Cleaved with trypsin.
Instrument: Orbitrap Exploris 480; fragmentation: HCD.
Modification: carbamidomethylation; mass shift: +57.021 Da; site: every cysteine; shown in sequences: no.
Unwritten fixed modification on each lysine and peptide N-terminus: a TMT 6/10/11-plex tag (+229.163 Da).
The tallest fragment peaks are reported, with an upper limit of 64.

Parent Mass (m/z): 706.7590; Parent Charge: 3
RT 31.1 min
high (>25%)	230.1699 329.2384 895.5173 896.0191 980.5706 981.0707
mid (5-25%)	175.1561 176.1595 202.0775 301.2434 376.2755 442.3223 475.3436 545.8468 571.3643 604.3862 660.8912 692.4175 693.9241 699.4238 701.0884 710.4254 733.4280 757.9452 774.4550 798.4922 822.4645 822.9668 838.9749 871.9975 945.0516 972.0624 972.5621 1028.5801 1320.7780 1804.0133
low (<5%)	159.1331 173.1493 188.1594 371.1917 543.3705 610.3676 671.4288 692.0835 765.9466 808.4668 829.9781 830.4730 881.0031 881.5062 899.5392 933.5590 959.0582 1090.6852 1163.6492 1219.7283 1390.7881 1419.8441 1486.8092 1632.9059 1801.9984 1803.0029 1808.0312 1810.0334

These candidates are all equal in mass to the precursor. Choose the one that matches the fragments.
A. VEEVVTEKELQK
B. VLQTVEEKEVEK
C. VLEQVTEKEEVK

Candidate C, VLEQVTEKEEVK.

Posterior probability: 99%
What each peak is: cleaved tag at 230.1699; b1 at 329.2384; y11++ M+1 at 896.0191; y11++ at 895.5173; y1 at 376.2755; a1 at 301.2434; b3 at 571.3643; y5++ at 545.8468; b4 at 699.4238; y2 at 475.3436; b2 at 442.3223; y10++ at 838.9749; parent-NH3+++ at 701.0884; y4 at 733.4280; b10++ M+1 at 822.9668; y9++ at 774.4550; y3 at 604.3862; b5 at 798.4922; b10++ at 822.4645; y7++ at 660.8912; b9++ at 757.9452; b11++ at 871.9975; y8++ at 710.4254; b7 at 1028.5801; y7 at 1320.7780; y6++ at 610.3676; b6 at 899.5392; y9-NH3++ at 765.9466; a3 at 543.3705; a4 at 671.4288; y5 at 1090.6852; y10-H2O++ M+1 at 830.4730; LEQ internal at 371.1917; y8 at 1419.8441; y10-H2O++ at 829.9781; y6 at 1219.7283